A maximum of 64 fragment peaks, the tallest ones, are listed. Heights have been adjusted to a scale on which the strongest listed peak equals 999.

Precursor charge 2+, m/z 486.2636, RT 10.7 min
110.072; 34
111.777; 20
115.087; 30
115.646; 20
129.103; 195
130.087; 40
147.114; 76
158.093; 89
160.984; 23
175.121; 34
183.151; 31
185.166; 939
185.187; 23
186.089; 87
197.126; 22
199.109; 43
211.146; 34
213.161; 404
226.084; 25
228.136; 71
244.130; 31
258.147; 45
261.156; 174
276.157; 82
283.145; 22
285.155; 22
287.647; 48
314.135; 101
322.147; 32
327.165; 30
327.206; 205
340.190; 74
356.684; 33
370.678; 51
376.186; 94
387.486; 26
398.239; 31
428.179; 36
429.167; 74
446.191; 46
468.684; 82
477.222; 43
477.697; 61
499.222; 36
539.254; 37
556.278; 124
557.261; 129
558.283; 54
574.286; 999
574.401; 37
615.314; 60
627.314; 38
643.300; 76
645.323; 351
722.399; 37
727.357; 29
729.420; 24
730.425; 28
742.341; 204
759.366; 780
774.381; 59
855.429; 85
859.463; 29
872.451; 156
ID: VLNAPTDNK - secure, 99%
PTMs: none | Elemental formula: C41H70N12O15 | Mass error: +4.4 ppm | Explained intensity: 78% | Protein match: Adenosylhomocysteinase (ahcY, A0A4P6HHK5) | Position in protein: 158-166 | Precursor neutral mass: 970.513 Da
Ion assignments:
110.072; 34 <?>
111.777; 20 <?>
115.087; 30 <?>
115.646; 20 <?>
129.103; 195 <y(1)-18>
130.087; 40 <y(1)-17>
147.114; 76 <y(1)>
158.093; 89 <NA-28 internal>
160.984; 23 <?>
175.121; 34 <?>
183.151; 31 <?>
185.166; 939 <a(2)>
185.187; 23 <?>
186.089; 87 <NA internal>
197.126; 22 <?>
199.109; 43 <PT internal>
211.146; 34 <?>
213.161; 404 <b(2)>
226.084; 25 <?>
228.136; 71 <LN internal>
244.130; 31 <y(2)-17>
258.147; 45 <?>
261.156; 174 <y(2)>
276.157; 82 <?>
283.145; 22 <?>
285.155; 22 <?>
287.647; 48 <y(5)^2>
314.135; 101 <PTD internal>
322.147; 32 <?>
327.165; 30 <?>
327.206; 205 <b(3)>
340.190; 74 <?>
356.684; 33 <?>
370.678; 51 <?>
376.186; 94 <y(3)>
387.486; 26 <?>
398.239; 31 <b(4)>
428.179; 36 <PTDN internal>
429.167; 74 <?>
446.191; 46 <?>
468.684; 82 <?>
477.222; 43 <?>
477.697; 61 <?>
499.222; 36 <?>
539.254; 37 <?>
556.278; 124 <y(5)-18>
557.261; 129 <y(5)-17>
558.283; 54 <?>
574.286; 999 <y(5)>
574.401; 37 <?>
615.314; 60 <?>
627.314; 38 <y(6)-18>
643.300; 76 <?>
645.323; 351 <y(6)>
722.399; 37 <?>
727.357; 29 <?>
729.420; 24 <?>
730.425; 28 <?>
742.341; 204 <y(7)-17>
759.366; 780 <y(7)>
774.381; 59 <?>
855.429; 85 <y(8)-17>
859.463; 29 <?>
872.451; 156 <y(8)>

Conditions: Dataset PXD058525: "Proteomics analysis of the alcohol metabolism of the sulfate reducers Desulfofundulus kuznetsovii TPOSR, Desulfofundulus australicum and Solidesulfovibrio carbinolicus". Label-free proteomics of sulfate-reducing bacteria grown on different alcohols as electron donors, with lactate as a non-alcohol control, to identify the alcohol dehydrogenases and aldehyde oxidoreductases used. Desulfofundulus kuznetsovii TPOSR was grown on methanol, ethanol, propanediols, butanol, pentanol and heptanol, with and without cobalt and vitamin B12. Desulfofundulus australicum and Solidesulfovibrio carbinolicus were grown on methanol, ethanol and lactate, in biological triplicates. Recorded for this sample: material: cells; genotype: wild type; treatment: electron donor: methanol; dose: 20 mM; medium: sulfate basal medium with cobalt and vitamin B12; time: mid-exponential phase. Peptides were generated by digestion with trypsin. Run on Orbitrap Exploris 480, fragmented with HCD.